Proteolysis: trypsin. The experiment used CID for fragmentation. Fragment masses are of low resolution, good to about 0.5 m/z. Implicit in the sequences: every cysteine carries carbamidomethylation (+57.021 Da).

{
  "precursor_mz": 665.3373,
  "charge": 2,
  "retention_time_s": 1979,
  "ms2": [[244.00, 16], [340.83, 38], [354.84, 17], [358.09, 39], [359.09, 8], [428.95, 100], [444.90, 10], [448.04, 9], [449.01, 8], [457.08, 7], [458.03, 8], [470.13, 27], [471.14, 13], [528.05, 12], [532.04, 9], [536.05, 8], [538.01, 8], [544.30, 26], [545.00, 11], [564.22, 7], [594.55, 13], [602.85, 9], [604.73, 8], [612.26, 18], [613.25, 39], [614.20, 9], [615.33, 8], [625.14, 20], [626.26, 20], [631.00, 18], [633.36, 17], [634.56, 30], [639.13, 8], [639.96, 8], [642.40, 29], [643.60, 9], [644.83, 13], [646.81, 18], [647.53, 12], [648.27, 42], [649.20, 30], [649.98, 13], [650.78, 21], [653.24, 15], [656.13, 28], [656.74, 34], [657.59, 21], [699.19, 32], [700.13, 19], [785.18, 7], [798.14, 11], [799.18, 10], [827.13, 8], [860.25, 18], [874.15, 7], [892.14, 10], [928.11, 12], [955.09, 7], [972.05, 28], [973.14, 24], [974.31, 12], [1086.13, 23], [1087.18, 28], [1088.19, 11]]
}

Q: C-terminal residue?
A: It is lysine (K).

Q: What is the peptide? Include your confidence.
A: SDSLEVGNAVNPK - very high

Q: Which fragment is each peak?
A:
358.09 → y3
699.19 → y7
656.13 → precursor-H2O(2+)
1086.13 → b11
625.14 → y6-NH3
700.13 → y7 M+1
631.00 → b6
244.00 → y2
528.05 → y5
798.14 → y8
532.04 → b5
359.09 → y3 M+1
457.08 → y4
955.09 → b10-NH3
564.22 → y11(2+)
785.18 → b8-NH3